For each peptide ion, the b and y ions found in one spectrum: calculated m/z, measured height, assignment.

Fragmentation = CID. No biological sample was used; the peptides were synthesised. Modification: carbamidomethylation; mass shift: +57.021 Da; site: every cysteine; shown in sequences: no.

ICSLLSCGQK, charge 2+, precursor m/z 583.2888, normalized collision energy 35
BEGIN PEAKS
274.122	25% (b2)
275.171	3% (y2)
332.193	7% (y3)
361.154	10% (b3)
474.238	14% (b4)
492.223	10% (y4)
526.747	16% (y9(2+))
579.255	6% (y5)
674.354	3% (b6)
692.340	34% (y6)
805.424	16% (y7)
834.385	2% (b7)
891.406	1% (b8)
892.456	100% (y8)
1019.465	6% (b9)
1052.486	5% (y9)
END PEAKS

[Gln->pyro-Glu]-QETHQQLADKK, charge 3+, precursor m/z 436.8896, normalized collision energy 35
BEGIN PEAKS
138.108	4% (y2(2+))
147.113	3% (y1)
195.621	1% (y3(2+))
231.140	3% (y4(2+))
240.098	2% (b4(2+))
241.082	3% (b2)
275.208	17% (y2)
287.682	3% (y5(2+))
304.127	2% (b5(2+))
342.130	3% (b3)
351.711	2% (y6(2+))
368.156	19% (b6(2+))
390.235	6% (y3)
415.740	100% (y7(2+))
424.698	19% (b7(2+))
460.217	10% (b8(2+))
461.272	32% (y4)
479.188	7% (b4)
484.270	3% (y8(2+))
517.731	4% (b9(2+))
534.793	5% (y9(2+))
574.356	10% (y5)
581.778	4% (b10(2+))
599.315	1% (y10(2+))
607.247	4% (b5)
735.306	20% (b6)
848.390	3% (b7)
1034.454	6% (b9)
END PEAKS

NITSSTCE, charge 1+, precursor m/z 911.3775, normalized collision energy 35
BEGIN PEAKS
308.091	10% (y2)
329.182	2% (b3)
409.139	14% (y3)
416.214	5% (b4)
496.171	15% (y4)
503.246	5% (b5)
583.203	32% (y5)
604.294	22% (b6)
684.250	100% (y6)
764.324	39% (b7)
797.335	7% (y7)
END PEAKS

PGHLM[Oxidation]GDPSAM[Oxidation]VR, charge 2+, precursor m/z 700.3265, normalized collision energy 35
BEGIN PEAKS
292.140	7% (b3)
405.224	9% (b4)
552.260	7% (b5)
554.760	3% (y10(2+))
579.292	1% (y5)
609.281	3% (b6)
613.271	4% (b12(2+))
623.289	38% (y11(2+))
651.800	4% (y12(2+))
676.345	100% (y6)
724.308	76% (b7)
791.372	3% (y7)
848.393	18% (y8)
995.428	15% (y9)
1108.513	8% (y10)
1225.534	3% (b12)
END PEAKS

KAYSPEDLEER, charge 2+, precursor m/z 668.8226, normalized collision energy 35
BEGIN PEAKS
200.139	2% (b2)
304.162	30% (y2)
363.203	6% (b3)
433.204	9% (y3)
444.209	8% (y7(2+))
450.235	17% (b4)
487.725	2% (y8(2+))
546.288	47% (y4)
547.287	10% (b5)
661.315	10% (y5)
676.330	2% (b6)
790.358	4% (y6)
791.357	40% (b7)
887.411	100% (y7)
904.441	3% (b8)
974.443	56% (y8)
1033.484	32% (b9)
1137.506	64% (y9)
1162.526	8% (b10)
1208.543	58% (y10)
END PEAKS

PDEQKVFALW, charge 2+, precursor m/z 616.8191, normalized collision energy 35
BEGIN PEAKS
205.097	34% (y1)
213.087	9% (b2)
318.181	41% (y2)
342.130	11% (b3)
389.218	6% (y3)
446.258	2% (y7(2+))
458.232	5% (b8(2+))
470.188	30% (b4)
514.774	53% (b9(2+))
536.287	20% (y4)
598.283	25% (b5)
635.355	4% (y5)
697.352	36% (b6)
763.450	13% (y6)
844.420	33% (b7)
891.509	10% (y7)
915.457	50% (b8)
1020.551	18% (y8)
1028.541	100% (b9)
1135.578	8% (y9)
END PEAKS

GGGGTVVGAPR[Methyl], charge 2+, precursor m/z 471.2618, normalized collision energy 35
BEGIN PEAKS
189.135	1% (y1)
229.093	2% (b4)
286.187	22% (y2)
330.141	9% (b5)
357.224	20% (y3)
385.730	1% (y8(2+))
414.246	100% (y4)
429.209	34% (b6)
442.751	1% (y10(2+))
513.314	94% (y5)
528.278	45% (b7)
585.299	8% (b8)
612.383	28% (y6)
656.336	14% (b9)
713.430	3% (y7)
END PEAKS

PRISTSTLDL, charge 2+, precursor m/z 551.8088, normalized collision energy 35
BEGIN PEAKS
247.129	12% (y2)
254.161	2% (b2)
360.213	2% (y3)
367.245	1% (b3)
372.206	1% (b7(2+))
428.748	3% (b8(2+))
454.277	2% (b4)
461.261	1% (y4)
486.261	100% (b9(2+))
642.357	3% (b6)
743.405	7% (b7)
856.489	27% (b8)
971.516	6% (b9)
END PEAKS

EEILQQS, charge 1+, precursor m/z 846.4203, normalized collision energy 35
BEGIN PEAKS
259.092	3% (b2)
362.167	20% (y3)
372.177	14% (b3)
475.251	22% (y4)
485.261	17% (b4)
588.335	22% (y5)
613.319	58% (b5)
741.378	100% (b6)
END PEAKS

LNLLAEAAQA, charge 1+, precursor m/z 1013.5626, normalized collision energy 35
BEGIN PEAKS
341.218	1% (b3)
454.302	2% (b4)
489.230	3% (y5)
525.340	5% (b5)
560.267	4% (y6)
654.382	13% (b6)
673.352	2% (y7)
725.419	23% (b7)
786.436	3% (y8)
796.456	59% (b8)
900.479	3% (y9)
924.515	100% (b9)
END PEAKS

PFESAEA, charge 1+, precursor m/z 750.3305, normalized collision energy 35
BEGIN PEAKS
245.128	10% (b2)
374.171	39% (b3)
461.203	19% (b4)
506.209	4% (y5)
532.240	35% (b5)
653.278	2% (y6)
661.283	100% (b6)
END PEAKS

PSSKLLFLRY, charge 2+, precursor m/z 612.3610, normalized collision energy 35
BEGIN PEAKS
182.081	8% (y1)
185.092	3% (b2)
272.124	6% (b3)
313.697	2% (b6(2+))
338.182	13% (y2)
400.219	26% (b4)
412.755	12% (y6(2+))
451.266	20% (y3)
476.803	6% (y7(2+))
513.303	37% (b5)
520.319	24% (y8(2+))
521.824	88% (b9(2+))
563.835	28% (y9(2+))
598.335	73% (y4)
626.387	18% (b6)
711.419	100% (y5)
773.456	11% (b7)
824.503	88% (y6)
886.540	13% (b8)
952.598	13% (y7)
1039.630	15% (y8)
1042.641	8% (b9)
1126.662	5% (y9)
END PEAKS